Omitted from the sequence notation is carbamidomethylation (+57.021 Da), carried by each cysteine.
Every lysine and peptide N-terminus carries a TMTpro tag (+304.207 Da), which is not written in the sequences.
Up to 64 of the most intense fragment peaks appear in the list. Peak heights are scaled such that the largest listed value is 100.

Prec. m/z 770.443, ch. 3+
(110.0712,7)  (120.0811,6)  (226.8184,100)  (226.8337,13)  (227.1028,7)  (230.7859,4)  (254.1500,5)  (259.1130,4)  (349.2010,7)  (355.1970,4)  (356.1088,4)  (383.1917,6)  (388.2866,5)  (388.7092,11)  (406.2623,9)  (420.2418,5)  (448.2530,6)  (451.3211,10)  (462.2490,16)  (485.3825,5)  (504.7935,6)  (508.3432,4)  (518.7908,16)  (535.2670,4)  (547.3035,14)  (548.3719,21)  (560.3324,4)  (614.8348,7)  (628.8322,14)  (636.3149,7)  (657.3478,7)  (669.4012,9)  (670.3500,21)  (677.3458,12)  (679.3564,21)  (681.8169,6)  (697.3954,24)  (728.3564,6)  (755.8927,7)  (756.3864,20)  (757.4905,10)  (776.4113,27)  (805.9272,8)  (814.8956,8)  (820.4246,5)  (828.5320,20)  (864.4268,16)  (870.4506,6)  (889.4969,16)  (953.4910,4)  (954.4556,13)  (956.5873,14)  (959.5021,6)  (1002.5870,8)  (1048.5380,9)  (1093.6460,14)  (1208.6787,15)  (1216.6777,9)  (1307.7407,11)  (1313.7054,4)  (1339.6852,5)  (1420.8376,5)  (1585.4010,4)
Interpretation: N(deam)DAAVLLVDHQAGLLSLVR
Probability: 0.99
Modifications: deamidation on N1
Molecular formula: C96[13C]7H174N26[15N]2O31
Calculated monoisotopic mass: 2308.3075 Da
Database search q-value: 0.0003
Stretches of unproven order: G13-R19
Fragment matches: 110.0712: imm(H) | 406.2623: y8-NH3 2+ | 420.2418: b1 | 535.2670: b2 | 677.3458: b4 | 757.4905: y7 | 776.4113: b5 | 828.5320: y8 | 889.4969: b6 | 956.5873: y9 | 1002.5870: b7 | 1093.6460: y10 | 1208.6787: y11 | 1216.6777: b9 | 1307.7407: y12 | 1420.8376: y13

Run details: The peptides result from digestion with trypsin. Spectra were acquired on Orbitrap Fusion Lumos.